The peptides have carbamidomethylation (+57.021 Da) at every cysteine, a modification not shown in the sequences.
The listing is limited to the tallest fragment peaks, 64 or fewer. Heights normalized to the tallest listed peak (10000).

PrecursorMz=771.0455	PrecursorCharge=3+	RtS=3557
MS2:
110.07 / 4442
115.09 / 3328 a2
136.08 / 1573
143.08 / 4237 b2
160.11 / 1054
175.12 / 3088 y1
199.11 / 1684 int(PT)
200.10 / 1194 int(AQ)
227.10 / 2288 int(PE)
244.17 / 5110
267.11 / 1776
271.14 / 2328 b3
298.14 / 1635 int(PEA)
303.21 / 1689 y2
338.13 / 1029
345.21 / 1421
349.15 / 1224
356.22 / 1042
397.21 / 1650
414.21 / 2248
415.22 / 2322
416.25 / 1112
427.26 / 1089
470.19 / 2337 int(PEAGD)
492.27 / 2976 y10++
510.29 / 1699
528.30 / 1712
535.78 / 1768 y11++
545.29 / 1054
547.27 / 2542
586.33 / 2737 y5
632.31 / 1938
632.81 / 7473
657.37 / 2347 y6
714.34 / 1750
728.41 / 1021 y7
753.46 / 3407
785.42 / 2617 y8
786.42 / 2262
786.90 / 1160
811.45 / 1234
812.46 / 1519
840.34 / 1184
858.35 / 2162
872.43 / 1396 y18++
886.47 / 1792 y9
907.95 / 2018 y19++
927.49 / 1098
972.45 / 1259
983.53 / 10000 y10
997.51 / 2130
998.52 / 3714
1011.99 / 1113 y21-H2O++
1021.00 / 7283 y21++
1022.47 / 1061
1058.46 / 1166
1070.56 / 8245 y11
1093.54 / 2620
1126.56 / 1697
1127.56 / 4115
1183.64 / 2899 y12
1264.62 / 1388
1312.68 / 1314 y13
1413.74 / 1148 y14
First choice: AAQPEAGDGTTEISPTGAAGPEKR
Assignment confidence: 99%
Mods: none
Theoretical neutral mass: 2310.1088 Da
Mass error: +2.5 ppm
Source protein: Ribosome biogenesis protein NOP53 (Nop53, Q8BTX4)
Position in protein: 316-339
Protein's organism: Mus musculus
Another precursor seems to contribute: LYHEADKTYMLR (2+), giving b3 414.21, y6 811.45, y8 997.51, y9 1126.56

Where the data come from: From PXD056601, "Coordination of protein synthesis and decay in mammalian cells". Organism of origin: Mus musculus. The proteins had been digested by trypsin. The fragmentation method was HCD, and the measurements were made on Orbitrap Exploris 480.